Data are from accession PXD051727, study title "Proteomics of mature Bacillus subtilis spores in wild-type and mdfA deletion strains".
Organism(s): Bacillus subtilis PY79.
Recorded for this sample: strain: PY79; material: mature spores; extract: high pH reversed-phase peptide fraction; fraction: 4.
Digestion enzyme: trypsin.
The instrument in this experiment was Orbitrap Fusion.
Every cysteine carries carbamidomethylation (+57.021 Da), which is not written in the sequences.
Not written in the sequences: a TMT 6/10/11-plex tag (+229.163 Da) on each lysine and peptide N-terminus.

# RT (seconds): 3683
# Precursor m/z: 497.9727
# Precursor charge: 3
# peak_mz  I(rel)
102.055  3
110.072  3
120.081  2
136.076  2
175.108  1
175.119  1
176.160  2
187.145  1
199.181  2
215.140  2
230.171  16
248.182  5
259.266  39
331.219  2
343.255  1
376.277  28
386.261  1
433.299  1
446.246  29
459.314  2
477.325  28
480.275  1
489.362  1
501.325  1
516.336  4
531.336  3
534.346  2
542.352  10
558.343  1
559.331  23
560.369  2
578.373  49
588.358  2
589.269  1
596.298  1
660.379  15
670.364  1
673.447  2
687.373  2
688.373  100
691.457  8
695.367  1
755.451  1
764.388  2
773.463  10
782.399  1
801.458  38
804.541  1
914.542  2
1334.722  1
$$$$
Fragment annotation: 376.277 -> y1, 477.325 -> y2, 578.373 -> y3, 691.457 -> y4, 804.541 -> y5, 331.219 -> b1, 446.246 -> b2, 559.331 -> b3, 688.373 -> b4, 801.458 -> b5, 914.542 -> b6, 459.314 -> y2-H2O, 673.447 -> y4-H2O, 670.364 -> b4-H2O, 531.336 -> a3, 660.379 -> a4, 773.463 -> a5, 187.145 -> internal IT-CO, 215.140 -> internal IT, 102.055 -> immonium E, 230.171 -> cleaved tag
Interpretation: TDIELITTK
Est. probability: 99%
PTMs: only the fixed ones
Precursor mass error: +0.1 ppm
Matched intensity: 79%
Backbone bonds with an ion: 8 of 8
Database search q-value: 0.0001
Organism: Bacillus subtilis
Precursor neutral mass: 1490.896 Da
Residues whose order the peaks leave open: none